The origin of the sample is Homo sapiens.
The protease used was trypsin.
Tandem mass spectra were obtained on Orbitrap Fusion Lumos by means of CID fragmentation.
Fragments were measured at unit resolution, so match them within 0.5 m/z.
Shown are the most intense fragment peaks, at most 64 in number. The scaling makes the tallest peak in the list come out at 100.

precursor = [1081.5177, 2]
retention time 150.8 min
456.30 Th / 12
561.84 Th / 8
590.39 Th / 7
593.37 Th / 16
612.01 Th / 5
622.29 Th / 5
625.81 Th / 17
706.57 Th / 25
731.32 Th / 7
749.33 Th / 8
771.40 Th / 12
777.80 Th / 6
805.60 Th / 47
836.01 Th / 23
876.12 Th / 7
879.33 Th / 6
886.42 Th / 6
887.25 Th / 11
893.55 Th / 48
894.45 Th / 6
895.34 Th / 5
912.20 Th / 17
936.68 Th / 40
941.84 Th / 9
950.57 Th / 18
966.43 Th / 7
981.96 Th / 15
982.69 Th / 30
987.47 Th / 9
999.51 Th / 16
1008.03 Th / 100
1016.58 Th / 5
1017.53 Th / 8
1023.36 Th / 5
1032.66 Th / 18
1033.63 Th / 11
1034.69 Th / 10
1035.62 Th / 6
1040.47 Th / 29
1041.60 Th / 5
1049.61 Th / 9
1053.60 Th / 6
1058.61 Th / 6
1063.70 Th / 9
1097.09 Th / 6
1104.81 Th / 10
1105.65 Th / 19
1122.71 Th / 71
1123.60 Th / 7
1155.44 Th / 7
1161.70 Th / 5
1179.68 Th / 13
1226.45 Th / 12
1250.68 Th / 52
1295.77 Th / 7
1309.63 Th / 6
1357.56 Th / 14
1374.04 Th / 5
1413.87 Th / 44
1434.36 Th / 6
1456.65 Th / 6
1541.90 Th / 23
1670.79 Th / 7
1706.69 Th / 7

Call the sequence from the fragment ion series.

For the precursor at m/z 1081.5177 in charge state 2+, the neutral mass is 2161.021 Da.

y ions: C-terminus first, starting mass water plus a proton (19.018):
y ion 749.33: +730.31 = a gap (residues unknown)
y ion 1040.47: +291.14 = maybe C(+57.02) + M, or Q + Y; order not shown
y ion 1155.44: +114.97 = D
y ion 1226.45: +71.01 = A
y ion 1357.56: +131.11 = M
y ion 1456.65: +99.09 = V
y ion 1706.69: +250.04 = maybe H + L/I, or S + Y; order not shown
Intact peptide (MH+) less the final y ion: 455.34 = maybe E + P, or L/I + L/I, after taking off the terminal +229.16; order not shown

Reading the b ions from the N-terminus, with a proton (1.007) as the start:
b2 456.30: +455.29 = maybe E + P, or L/I + L/I, after taking off the terminal +229.16; order not shown
b3 593.37: +137.07 = H
b4 706.57: +113.20 = L/I
b5 805.60: +99.03 = V
b6 936.68: +131.08 = M
b ion 1122.71: +186.03 = maybe W, or A + D, or E + G, or S + V; order not shown
b ion 1179.68: +56.97 = G
b ion 1250.68: +71.00 = A
b ion 1413.87: +163.19 = Y
b ion 1541.90: +128.03 = Q
b ion 1670.79: +128.89 = E
Difference between MH+ less water and the last b ion: 473.23 = a gap (residues unknown)

Putting the steps together: <455.29>HLVMADGAYQE<473.23>. This is not a full sequence. Leu and Ile weigh the same, so both are written L.

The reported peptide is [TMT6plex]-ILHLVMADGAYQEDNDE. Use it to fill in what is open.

Gap 455.29 -> [TMT6plex]-IL (455.331)
Gap 473.23 -> DNDE (473.139)
Calculated mass 2161.020 Da; observed 2161.021 Da.

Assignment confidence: confident, 99%
What each peak is: 749.33 (y_6), 1040.47 (y_9), 1155.44 (y_10), 1226.45 (y_11), 1357.56 (y_12), 1456.65 (y_13), 1706.69 (y_15), 456.30 (b_2), 593.37 (b_3), 706.57 (b_4), 805.60 (b_5), 936.68 (b_6), 1122.71 (b_8), 561.84 (b_8^2), 1179.68 (b_9), 590.39 (b_9^2), 1250.68 (b_10), 625.81 (b_10^2), 1413.87 (b_11), 1541.90 (b_12), 771.40 (b_12^2), 1670.79 (b_13), 836.01 (b_13^2), 893.55 (b_14^2), 950.57 (b_15^2), 1008.03 (b_16^2), 731.32 (y_6-H2O), 966.43 (y_8-NH3), 1023.36 (y_9-NH3), 1104.81 (b_8-H2O), 1161.70 (b_9-H2O), 1041.60 (y_9 M+1), 1123.60 (b_8 M+1)